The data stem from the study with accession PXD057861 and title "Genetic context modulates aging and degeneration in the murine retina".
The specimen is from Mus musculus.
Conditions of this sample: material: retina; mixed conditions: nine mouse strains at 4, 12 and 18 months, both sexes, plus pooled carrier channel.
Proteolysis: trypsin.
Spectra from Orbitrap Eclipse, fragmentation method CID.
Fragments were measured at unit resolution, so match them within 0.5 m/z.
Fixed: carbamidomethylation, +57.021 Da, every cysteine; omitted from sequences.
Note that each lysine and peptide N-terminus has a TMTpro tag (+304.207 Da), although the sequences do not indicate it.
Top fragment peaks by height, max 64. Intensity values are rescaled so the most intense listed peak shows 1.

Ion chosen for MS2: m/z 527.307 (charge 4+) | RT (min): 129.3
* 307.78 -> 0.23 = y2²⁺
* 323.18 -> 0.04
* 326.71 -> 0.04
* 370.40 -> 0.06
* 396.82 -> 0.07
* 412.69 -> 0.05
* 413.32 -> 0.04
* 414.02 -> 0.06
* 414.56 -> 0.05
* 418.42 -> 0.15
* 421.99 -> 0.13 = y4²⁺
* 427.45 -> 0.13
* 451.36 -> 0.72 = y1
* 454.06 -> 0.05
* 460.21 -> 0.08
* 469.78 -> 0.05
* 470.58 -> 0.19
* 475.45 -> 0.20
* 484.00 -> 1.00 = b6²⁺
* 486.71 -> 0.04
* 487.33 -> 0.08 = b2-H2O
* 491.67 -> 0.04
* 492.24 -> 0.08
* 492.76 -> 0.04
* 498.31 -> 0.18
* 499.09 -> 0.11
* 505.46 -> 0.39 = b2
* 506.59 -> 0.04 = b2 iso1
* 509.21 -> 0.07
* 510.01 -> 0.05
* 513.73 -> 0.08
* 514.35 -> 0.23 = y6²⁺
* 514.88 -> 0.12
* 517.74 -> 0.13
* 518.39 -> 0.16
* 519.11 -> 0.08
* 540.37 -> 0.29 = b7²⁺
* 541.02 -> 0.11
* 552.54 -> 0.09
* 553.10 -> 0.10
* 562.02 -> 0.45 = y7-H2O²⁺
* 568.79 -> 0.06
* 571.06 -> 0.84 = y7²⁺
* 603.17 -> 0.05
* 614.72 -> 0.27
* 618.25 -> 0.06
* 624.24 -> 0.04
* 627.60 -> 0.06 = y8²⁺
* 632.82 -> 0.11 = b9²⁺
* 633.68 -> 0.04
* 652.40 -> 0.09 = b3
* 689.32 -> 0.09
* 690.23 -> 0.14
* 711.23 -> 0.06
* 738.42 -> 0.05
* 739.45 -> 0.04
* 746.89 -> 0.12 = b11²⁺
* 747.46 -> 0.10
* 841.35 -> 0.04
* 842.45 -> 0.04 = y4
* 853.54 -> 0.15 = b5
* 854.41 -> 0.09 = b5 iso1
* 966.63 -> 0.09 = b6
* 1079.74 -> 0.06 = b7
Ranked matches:
  SIFSNLIGQLDYK, probability 99%
Modifications: only the fixed ones
Monoisotopic mass: 2105.2018 Da
Share of listed intensity explained: 58%
Cleavages seen: 8 of 12
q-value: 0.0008